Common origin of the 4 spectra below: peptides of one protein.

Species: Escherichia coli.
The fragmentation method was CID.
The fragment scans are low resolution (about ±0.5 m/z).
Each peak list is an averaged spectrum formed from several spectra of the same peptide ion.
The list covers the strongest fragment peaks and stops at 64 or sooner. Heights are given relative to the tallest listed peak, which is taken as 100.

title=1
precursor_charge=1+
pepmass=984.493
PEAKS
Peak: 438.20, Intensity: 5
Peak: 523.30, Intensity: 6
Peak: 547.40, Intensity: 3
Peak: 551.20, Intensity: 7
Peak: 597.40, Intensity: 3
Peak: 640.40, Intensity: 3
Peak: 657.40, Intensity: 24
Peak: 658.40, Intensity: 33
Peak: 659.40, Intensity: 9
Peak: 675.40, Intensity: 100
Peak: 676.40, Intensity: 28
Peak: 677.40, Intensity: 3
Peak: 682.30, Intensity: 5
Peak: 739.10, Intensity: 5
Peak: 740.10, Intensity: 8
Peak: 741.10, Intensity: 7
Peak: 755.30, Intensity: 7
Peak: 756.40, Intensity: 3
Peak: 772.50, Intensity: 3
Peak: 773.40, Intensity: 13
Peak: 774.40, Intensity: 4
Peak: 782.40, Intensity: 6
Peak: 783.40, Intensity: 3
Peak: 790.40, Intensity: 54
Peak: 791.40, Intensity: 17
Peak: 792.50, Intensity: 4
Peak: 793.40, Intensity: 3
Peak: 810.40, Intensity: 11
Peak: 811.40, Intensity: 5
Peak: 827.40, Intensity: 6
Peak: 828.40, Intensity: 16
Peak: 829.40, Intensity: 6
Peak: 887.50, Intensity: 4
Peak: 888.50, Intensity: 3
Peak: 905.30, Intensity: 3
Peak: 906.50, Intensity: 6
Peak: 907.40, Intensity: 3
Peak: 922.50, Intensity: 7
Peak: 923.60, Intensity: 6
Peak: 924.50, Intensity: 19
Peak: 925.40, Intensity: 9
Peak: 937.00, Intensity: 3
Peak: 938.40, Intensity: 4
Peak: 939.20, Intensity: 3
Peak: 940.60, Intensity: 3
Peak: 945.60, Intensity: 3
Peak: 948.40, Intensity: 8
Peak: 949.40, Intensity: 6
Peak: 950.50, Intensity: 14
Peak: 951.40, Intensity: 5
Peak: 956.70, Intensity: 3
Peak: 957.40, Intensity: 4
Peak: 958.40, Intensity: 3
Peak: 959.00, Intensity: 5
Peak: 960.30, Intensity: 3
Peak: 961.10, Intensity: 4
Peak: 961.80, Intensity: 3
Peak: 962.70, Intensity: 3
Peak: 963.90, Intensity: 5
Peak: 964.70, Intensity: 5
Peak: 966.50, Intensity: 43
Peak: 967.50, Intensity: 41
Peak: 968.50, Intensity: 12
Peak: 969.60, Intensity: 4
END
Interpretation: PPDQIMGAR
Estimated confidence: confident, 99%
Lower-ranked matches: n/a
Labelled peaks: 675.40 y6, 790.40 y7, 966.50 p-H2O, 658.40 y6-NH3, 676.40 y6 isotope, 791.40 y7 isotope, 773.40 y7-NH3, 810.40 b8, 659.40 y6-NH3 isotope, 811.40 b8 isotope, 774.40 y7-NH3 isotope

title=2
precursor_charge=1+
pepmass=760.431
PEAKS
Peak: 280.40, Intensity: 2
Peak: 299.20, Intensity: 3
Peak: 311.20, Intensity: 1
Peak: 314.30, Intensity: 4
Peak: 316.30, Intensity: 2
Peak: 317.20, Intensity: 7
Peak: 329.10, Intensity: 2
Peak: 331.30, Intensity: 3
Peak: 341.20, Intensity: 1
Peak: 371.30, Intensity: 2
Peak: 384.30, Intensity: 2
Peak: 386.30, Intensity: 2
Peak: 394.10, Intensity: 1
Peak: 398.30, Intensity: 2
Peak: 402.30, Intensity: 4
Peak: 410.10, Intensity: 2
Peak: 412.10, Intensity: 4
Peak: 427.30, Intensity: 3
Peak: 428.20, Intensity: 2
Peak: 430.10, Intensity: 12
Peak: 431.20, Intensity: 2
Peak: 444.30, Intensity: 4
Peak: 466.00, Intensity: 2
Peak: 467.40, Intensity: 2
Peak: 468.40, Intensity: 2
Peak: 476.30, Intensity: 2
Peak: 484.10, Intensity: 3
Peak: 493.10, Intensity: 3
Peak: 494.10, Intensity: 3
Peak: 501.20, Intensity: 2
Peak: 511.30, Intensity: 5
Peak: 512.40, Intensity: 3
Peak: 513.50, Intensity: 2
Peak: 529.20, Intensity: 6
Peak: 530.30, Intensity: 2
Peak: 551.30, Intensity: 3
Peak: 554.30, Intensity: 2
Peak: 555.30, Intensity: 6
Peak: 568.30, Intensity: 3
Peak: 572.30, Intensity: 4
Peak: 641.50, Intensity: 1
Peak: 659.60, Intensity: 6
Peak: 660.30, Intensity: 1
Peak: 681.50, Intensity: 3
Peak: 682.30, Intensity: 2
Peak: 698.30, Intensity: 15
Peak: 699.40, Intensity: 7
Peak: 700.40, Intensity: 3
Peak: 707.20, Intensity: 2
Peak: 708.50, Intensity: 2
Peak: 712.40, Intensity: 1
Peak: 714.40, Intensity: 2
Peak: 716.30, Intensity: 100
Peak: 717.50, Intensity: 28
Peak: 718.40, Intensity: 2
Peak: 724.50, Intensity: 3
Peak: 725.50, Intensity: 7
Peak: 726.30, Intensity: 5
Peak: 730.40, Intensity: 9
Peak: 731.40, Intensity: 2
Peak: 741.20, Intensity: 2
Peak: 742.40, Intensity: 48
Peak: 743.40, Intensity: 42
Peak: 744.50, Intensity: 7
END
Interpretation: TSQIVGR
Estimated confidence: confident, 99%
Lower-ranked matches: n/a
Labelled peaks: 742.40 p-H2O, 430.10 b4, 431.20 b4 isotope

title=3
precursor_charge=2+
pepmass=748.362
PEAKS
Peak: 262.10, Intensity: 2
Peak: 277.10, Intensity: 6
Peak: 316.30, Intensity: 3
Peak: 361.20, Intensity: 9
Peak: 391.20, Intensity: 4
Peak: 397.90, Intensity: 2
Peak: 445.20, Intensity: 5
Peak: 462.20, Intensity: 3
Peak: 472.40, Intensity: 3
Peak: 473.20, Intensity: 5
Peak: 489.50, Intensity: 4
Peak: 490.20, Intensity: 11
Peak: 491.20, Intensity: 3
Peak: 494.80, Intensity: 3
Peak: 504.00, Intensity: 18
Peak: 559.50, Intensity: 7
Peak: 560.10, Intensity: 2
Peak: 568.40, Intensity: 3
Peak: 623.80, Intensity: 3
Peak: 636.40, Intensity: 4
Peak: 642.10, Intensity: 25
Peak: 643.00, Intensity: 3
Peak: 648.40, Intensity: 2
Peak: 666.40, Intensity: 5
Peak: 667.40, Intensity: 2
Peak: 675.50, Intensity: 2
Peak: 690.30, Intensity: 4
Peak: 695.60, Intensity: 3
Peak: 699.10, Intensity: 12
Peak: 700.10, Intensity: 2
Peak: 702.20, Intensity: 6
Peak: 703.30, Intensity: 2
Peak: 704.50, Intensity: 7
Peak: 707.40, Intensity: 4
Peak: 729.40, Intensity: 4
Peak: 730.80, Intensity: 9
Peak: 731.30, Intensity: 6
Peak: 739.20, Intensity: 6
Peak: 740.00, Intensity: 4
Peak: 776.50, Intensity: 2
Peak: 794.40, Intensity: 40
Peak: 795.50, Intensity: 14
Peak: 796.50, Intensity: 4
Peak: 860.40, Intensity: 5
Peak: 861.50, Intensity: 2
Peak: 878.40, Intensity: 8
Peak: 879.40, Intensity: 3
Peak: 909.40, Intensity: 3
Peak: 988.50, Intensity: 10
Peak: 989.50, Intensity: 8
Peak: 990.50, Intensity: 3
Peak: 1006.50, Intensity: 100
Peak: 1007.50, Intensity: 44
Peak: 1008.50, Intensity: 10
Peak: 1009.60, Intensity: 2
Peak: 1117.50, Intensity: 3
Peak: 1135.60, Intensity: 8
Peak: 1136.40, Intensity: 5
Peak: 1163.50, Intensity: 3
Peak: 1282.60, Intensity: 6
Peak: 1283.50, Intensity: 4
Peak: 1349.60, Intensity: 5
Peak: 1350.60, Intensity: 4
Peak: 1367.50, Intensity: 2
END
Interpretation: VNFEPDSAFRGEK
Estimated confidence: confident, 99%
Lower-ranked matches: n/a
Labelled peaks: 1006.50 y9, 794.40 y7, 642.10 y11^2+, 504.00 y9^2+, 795.50 y7 isotope, 699.10 y12^2+, 490.20 b4, 988.50 y9-H2O, 361.20 b3, 702.20 b6, 1282.60 y11, 1349.60 b12, 473.20 b4-NH3, 860.40 b8, 636.40 y5, 1283.50 y11 isotope, 707.40 y6, 1350.60 b12 isotope, 1117.50 y10-H2O, 462.20 a4, 909.40 y8, 568.40 y10^2+, 491.20 b4 isotope, 1163.50 b10, 703.30 b6 isotope, 397.90 y7^2+, 861.50 b8 isotope

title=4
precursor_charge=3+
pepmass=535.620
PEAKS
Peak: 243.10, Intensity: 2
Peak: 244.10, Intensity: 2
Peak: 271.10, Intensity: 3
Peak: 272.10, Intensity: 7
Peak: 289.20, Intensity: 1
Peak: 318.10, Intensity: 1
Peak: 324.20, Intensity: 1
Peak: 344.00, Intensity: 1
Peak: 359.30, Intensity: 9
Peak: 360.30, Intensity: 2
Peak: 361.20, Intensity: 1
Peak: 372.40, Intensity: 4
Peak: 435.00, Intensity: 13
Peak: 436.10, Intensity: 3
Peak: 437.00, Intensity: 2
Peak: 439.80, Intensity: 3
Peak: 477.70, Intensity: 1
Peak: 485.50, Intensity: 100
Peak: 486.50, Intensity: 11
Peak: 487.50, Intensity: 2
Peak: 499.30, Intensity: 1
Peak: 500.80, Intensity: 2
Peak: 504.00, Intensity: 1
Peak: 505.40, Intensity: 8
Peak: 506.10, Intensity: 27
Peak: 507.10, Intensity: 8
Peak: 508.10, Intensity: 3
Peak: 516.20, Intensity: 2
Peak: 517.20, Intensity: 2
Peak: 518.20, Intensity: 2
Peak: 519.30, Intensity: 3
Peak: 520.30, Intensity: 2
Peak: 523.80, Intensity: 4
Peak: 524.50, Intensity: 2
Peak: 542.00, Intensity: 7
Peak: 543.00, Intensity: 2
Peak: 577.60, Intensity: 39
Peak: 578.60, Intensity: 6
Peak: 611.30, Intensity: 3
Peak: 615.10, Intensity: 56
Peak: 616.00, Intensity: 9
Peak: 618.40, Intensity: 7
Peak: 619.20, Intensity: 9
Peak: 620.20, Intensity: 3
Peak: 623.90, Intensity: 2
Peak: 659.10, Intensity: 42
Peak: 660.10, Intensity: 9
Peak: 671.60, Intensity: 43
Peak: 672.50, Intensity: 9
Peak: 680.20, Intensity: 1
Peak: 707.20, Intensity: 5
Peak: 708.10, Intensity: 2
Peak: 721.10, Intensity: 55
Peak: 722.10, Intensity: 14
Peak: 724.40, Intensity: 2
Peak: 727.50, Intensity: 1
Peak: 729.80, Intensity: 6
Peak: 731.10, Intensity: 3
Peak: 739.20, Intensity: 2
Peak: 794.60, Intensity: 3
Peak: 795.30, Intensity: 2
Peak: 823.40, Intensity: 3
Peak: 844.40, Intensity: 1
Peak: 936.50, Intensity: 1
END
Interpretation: QC(cam)YALPERLDLVK
Estimated confidence: confident, 99%
Lower-ranked matches: n/a
Labelled peaks: 485.50 y8^2+, 721.10 b12-H2O^2+, 671.60 b11-H2O^2+, 659.10 y11^2+, 577.60 y10^2+, 506.10 b4-NH3, 435.00 b3-NH3, 619.20 b5-NH3, 359.30 y3, 507.10 b4-NH3 isotope, 272.10 b2-NH3, 542.00 y9^2+, 372.40 y6^2+, 620.20 b5-NH3 isotope, 436.10 b3-NH3 isotope, 271.10 b2-H2O, 360.30 y3 isotope

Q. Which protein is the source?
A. Ribonuclease R (rnr, P21499).

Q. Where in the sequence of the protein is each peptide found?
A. QCYALPERLDLVK (74-86), TSQIVGR (149-155), PPDQIMGAR (179-187), VNFEPDSAFRGEK (761-773).

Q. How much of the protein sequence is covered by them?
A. Coverage 5% (42/813 residues).